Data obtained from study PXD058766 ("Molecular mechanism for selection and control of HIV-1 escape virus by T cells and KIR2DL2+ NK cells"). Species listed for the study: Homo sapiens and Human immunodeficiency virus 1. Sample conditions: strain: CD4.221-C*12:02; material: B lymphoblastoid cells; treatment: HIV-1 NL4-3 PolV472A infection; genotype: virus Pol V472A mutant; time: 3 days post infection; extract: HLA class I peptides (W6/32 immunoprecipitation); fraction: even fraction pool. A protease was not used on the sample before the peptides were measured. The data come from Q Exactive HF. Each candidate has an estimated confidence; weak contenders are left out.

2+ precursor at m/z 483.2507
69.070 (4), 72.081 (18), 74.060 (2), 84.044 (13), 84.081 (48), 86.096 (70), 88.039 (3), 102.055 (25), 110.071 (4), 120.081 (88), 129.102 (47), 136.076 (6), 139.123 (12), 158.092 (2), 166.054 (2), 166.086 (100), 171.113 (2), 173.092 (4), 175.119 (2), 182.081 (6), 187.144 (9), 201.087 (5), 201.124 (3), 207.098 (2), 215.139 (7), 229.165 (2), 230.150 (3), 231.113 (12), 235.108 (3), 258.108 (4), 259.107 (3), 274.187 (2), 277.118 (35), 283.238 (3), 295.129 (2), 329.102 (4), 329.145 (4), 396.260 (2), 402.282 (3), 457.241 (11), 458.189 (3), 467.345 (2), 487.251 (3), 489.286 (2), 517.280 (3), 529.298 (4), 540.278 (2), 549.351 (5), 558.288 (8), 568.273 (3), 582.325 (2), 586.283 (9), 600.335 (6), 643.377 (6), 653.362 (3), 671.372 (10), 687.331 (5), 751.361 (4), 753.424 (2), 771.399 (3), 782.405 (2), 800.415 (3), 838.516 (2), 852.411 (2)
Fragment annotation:
166.09	y1 +F
295.13	y2 +E
751.36	y7
852.41	y8 +T
215.14	b2 +IT
529.30	b5 +KAD
600.34	b6 +A
671.37	b7 +A
800.42	b8 +E
277.12	y2-18
396.26	b4-18
582.33	b6-18
653.36	b7-18
782.41	b8-18
187.14	a2
643.38	a7
173.09	int AE-28
201.09	int AE
230.15	int TK
258.11	int ADA
329.15	int ADAA
74.06	imm. T
84.04	imm. E-18
84.08	imm. K-17
86.10	imm. L/I
88.04	imm. D
102.06	imm. E
120.08	imm. F
Likeliest peptide: ITKADAAEF
Certainty: 99%
PTMs: none
Backbone bonds with an ion: 6 of 8
Neutral mass: 964.487 Da